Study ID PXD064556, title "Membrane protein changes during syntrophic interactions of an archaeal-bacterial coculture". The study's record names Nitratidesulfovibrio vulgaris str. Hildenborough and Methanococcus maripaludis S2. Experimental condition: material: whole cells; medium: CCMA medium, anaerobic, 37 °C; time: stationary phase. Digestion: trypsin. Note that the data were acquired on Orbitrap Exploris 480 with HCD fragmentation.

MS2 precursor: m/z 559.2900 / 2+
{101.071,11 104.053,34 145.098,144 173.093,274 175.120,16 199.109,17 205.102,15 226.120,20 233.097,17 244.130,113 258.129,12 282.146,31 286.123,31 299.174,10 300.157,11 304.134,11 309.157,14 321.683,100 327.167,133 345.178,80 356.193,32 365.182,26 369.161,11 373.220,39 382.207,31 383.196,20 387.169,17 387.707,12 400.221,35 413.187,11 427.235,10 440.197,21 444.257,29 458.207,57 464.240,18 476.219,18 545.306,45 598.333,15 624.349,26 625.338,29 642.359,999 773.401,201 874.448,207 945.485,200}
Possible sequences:
1. TAATMPTAPTR (very strong, 99%)
Formula: C46H80N14O16S
Mass error: +5.1 ppm
Matched intensity: 91%
Backbone bonds with an ion: 8 of 10
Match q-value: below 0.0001
Protein: Iron-sulfur cluster carrier protein (DVU_2109, Q72A88)
Species: Nitratidesulfovibrio vulgaris
Observed mass: 1116.565 Da
Residues whose order the peaks leave open: T1-A2, P9-T10
Fragment matches:
| m/z | ion |
|---|---|
| 642.359 | y6 |
| 173.093 | b2 |
| 874.448 | y8 |
| 773.401 | y7 |
| 945.485 | y9 |
| 145.098 | a2 |
| 327.167 | b4-H2O |
| 244.130 | b3 |
| 321.683 | y6^2 |
| 345.178 | b4 |
| 458.207 | b5-H2O |
| 545.306 | y5 |
| 373.220 | y3 |
| 104.053 | imm M |
| 356.193 | y3-NH3 |
| 286.123 | internal ATM-H2O |
| 625.338 | y6-NH3 |
| 444.257 | y4 |
| 624.349 | y6-H2O |
| 226.120 | b3-H2O |
| 464.240 | y9-H2O^2 |
| 476.219 | b5 |
| 233.097 | internal TM |
| 199.109 | internal PT |
| 175.120 | y1 |
| 205.102 | internal TM-CO |
| 304.134 | internal ATM |
| 427.235 | y4-NH3 |